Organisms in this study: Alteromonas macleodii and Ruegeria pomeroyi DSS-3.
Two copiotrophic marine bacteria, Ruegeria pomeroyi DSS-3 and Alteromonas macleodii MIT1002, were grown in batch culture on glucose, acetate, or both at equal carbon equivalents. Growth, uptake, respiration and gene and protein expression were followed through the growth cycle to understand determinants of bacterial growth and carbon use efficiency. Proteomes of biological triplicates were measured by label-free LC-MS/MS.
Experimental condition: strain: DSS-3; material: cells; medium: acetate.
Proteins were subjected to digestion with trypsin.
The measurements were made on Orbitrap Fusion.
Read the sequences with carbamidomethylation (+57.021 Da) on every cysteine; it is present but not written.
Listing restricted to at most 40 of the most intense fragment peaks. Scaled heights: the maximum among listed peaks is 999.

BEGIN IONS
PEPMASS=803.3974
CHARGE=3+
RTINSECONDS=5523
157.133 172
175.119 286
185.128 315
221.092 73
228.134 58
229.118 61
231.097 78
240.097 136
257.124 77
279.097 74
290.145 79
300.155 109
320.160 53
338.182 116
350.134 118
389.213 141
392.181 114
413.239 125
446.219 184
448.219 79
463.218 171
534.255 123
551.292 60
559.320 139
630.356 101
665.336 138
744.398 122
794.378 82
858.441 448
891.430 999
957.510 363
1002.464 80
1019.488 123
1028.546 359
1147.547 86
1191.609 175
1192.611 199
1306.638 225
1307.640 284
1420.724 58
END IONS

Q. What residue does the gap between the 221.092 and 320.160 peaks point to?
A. Gap of 99.068 observed, consistent with residue mass 99.068 for valine (V).

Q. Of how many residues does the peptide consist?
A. It contains 21 residues.

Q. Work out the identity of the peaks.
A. 175.119 = y1 +R; 338.182 = y2 +Y; 551.292 = y4 +NV; 665.336 = y5 +N; 794.378 = y6 +E; 891.430 = y7 +P; 446.219 = y7++; 1019.488 = y8 +Q; 1147.547 = y9 +Q; 221.092 = b2 +YG; 320.160 = b3 +V; 448.219 = b4 +Q; 1002.464 = y8-NH3

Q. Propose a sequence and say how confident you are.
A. YGVQVNSLGLTEQQPENNVYR
Estimated probability: 0.99
Probably mixed in: LAIDYAVNNAGIVDR/2 at m/z 802.42, with 185.128 = b2; 290.145 = y2; 389.213 = y3; 413.239 = b4; 559.320 = y5; 630.356 = y6; 744.398 = y7; 858.441 = y8; 957.510 = y9; 1028.546 = y10; 1191.609 = y11; 1306.638 = y12